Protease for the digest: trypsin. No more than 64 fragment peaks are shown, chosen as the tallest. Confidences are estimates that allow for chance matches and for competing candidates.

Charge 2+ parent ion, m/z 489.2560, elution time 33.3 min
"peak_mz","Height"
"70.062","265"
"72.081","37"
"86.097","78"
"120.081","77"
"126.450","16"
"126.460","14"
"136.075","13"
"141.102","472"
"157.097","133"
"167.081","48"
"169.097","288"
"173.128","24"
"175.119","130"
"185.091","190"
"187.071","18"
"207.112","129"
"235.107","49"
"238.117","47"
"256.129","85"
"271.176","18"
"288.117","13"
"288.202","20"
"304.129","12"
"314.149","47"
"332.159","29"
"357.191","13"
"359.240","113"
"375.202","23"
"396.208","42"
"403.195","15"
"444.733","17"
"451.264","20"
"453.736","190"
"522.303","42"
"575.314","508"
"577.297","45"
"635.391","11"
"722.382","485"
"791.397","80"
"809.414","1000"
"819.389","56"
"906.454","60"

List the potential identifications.
1. APSFSEALR [confident, 99%]

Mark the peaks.
809.414 = y7 | 575.314 = y5 | 722.382 = y6 | 141.102 = a2 | 169.097 = b2 | 185.091 = int(PS) | 453.736 = y8++ | 157.097 = int(PS-CO) | 175.119 = y1 | 207.112 = int(SF-CO) | 359.240 = y3 | 256.129 = b3 | 791.397 = y7-H2O | 86.097 = immonium L/I | 120.081 = immonium F | 235.107 = int(SF) | 167.081 = int(PS-H2O) | 314.149 = int(PSF-H2O) | 238.117 = b3-H2O | 396.208 = y7-H2O++ | 332.159 = int(PSF) | 375.202 = a4 | 288.202 = y2 | 271.176 = y2-NH3 | 444.733 = y8-H2O++ | 403.195 = b4 | 288.117 = int(SEA)

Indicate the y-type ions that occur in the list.
y1, y2, y3, y5, y6, y7 and y8.

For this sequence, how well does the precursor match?
The theoretical m/z is 489.2562, which gives an error of -0.4 ppm.